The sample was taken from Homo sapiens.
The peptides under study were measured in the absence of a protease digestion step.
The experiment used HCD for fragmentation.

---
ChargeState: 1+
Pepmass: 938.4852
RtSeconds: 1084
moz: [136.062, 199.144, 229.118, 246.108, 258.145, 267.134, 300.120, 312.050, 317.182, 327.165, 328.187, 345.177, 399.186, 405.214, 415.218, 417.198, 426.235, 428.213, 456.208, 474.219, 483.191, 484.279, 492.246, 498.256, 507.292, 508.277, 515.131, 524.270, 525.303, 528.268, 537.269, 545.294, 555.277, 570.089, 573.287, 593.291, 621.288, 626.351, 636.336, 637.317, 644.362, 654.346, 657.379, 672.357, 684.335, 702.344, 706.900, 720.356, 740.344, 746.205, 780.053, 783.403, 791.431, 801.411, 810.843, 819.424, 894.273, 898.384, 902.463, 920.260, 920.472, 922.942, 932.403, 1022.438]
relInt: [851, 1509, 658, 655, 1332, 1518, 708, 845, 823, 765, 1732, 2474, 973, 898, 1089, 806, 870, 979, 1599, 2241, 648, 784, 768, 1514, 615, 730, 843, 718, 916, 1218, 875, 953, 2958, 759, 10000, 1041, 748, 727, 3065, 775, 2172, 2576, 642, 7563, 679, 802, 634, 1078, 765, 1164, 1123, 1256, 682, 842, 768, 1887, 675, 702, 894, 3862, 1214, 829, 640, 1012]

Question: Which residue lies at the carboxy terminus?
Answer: T = threonine.

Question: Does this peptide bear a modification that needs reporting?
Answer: The answer is no.

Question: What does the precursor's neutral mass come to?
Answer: 937.478 Da, the result of (m/z minus 1.00728) times 1.

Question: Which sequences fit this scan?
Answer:
  VVESTGVFT (99%)

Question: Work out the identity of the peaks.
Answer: 267.134 (y2), 524.270 (y5), 740.344 (y7), 199.144 (b2), 328.187 (b3), 415.218 (b4), 573.287 (b6), 672.357 (b7), 819.424 (b8), 405.214 (y4-18), 593.291 (y6-18), 498.256 (b5-18), 555.277 (b6-18), 654.346 (b7-18), 801.411 (b8-18), 545.294 (a6), 644.362 (a7), 791.431 (a8), 920.472 (precursor-18), 229.118 (int. VE), 246.108 (int. STG), 258.145 (int. TGV), 345.177 (int. STGV), 417.198 (int. VEST)

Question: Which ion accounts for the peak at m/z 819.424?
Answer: The signal at m/z 819.424 is annotated b8: the first 8 residues (VVESTGVF), charge 1+.